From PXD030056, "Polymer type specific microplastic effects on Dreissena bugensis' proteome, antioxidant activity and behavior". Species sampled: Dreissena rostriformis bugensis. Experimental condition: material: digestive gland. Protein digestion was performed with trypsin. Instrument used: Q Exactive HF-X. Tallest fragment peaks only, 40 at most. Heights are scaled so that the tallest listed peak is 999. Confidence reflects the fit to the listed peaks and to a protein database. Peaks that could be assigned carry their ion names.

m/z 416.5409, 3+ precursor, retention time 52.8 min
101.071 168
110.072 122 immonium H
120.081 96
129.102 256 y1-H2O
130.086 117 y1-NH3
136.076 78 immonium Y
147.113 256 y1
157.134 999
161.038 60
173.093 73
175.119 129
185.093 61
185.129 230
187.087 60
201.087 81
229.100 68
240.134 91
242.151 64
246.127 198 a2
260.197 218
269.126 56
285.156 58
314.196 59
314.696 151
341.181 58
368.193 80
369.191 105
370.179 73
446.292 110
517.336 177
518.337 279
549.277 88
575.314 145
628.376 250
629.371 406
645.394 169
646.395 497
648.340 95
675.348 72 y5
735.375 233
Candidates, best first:
  C[Carbamidomethyl]IAEVYHEVK 0.60